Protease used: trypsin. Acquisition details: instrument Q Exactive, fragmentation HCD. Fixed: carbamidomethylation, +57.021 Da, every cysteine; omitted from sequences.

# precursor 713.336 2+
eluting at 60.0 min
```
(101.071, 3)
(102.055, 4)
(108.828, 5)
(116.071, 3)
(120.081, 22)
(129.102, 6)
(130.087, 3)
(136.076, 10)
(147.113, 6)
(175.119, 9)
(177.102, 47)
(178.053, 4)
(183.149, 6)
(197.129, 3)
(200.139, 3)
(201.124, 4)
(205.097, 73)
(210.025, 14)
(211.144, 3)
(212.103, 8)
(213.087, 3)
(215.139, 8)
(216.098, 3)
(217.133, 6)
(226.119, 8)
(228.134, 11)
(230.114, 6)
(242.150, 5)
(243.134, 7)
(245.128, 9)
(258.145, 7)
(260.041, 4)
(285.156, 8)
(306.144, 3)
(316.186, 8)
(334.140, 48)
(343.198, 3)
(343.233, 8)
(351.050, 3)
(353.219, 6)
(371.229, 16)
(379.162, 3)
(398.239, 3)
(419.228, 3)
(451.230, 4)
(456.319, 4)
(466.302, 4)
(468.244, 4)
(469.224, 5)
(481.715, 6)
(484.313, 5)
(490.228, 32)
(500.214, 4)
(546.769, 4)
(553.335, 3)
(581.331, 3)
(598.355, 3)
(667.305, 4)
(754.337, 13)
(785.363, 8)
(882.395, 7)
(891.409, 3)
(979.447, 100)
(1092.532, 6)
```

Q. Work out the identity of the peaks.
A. 101.07 = Imm-Q, 102.06 = Imm-E, 120.08 = Imm-F, 175.12 = y1, 177.10 = a2, 183.15 = internal-LP-CO, 205.10 = b2, 211.14 = internal-LP, 215.14 = internal-EL-CO, 216.10 = internal-QS, 226.12 = internal-PQ, 243.13 = internal-EL, 306.14 = a3, 334.14 = b3, 451.23 = y3, 468.24 = internal-ELPQ, 481.72 = y8-NH3++, 490.23 = y8++, 546.77 = y9++, 667.31 = y5, 754.34 = y6, 882.40 = y7, 979.45 = y8, 1092.53 = y9

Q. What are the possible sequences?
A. {"GFELPQSSEFER": "99%"}

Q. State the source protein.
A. Glutathione-dependent dehydroascorbate reductase (PLOB_00004628, A0ABN8N6P2), residues 495 to 506.

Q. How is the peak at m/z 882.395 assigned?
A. mz=882.395; ion=y7; description=the last 7 residues (QSSEFER), charge 1+

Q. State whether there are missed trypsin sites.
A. No, none.